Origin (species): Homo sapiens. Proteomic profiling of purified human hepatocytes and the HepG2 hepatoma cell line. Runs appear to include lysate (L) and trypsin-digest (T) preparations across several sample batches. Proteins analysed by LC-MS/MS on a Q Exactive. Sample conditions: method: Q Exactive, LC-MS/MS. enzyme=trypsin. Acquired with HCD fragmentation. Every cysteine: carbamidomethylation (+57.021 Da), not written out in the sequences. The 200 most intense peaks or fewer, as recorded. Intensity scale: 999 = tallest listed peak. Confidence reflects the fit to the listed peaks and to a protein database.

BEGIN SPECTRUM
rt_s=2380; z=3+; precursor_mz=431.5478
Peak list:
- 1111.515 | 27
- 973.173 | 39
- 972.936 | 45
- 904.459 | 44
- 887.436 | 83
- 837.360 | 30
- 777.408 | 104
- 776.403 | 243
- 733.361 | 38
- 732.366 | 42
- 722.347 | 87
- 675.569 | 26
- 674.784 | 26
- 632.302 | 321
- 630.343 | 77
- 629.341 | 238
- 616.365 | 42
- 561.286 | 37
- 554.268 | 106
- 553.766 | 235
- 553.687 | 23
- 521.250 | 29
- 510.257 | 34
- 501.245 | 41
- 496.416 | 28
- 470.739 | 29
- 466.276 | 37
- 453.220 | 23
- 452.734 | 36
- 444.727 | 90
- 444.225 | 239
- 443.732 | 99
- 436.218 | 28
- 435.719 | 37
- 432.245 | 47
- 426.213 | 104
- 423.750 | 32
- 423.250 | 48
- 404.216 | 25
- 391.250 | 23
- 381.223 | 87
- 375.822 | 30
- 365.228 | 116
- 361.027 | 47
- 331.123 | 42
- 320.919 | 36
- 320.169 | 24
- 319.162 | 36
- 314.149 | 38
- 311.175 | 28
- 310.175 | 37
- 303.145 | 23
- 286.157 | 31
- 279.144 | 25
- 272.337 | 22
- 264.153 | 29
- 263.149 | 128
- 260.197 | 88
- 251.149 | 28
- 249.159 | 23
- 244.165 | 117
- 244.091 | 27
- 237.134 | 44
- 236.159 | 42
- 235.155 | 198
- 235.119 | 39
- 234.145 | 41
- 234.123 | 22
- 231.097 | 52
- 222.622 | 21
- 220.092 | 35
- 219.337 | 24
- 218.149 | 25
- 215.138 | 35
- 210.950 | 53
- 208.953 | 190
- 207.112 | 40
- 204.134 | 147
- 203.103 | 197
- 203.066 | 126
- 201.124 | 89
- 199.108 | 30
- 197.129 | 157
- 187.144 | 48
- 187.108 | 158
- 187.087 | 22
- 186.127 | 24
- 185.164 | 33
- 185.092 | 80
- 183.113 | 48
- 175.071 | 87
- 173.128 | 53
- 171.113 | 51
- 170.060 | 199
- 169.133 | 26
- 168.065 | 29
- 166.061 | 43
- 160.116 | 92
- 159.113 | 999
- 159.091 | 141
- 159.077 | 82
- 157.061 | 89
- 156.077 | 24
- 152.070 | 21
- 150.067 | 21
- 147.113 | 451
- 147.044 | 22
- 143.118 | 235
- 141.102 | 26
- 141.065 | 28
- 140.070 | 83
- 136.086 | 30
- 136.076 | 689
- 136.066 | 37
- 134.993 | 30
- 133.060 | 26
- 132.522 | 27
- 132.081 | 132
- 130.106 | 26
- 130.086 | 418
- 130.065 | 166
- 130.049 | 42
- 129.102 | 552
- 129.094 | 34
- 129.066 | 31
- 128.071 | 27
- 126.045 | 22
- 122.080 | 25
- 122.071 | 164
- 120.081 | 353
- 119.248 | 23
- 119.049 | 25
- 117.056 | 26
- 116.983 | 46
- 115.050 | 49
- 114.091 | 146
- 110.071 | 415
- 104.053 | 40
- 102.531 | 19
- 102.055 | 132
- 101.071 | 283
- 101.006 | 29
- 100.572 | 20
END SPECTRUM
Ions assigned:
159.113	a2
136.076	Imm-Y
129.102	y1-H2O
147.113	y1
130.086	y1-NH3
120.081	Imm-F
101.071	Imm-Q
776.403	y5
444.225	y6-NH3++
629.341	y4
553.766	y8++
187.108	b2
554.268	y8++ 13C
777.408	y5 13C
160.116	a2 13C
444.727	y6-NH3++ 13C
887.436	y6-NH3
630.343	y4 13C
904.459	y6
331.123	int SDQ
501.245	y7-H2O++
310.175	y2
466.276	y3
452.734	y6++
510.257	y7++
Sequence: SVSDQFYRYK
Estimated probability: 0.99
Modified residues: none; Error: +1.4 ppm; Explained intensity: 44%; Bonds covered: 8 of 9; Protein match: Eukaryotic translation initiation factor 5 (EIF5, P55010); Residues: 8-17; Order taken from the database: S1-V2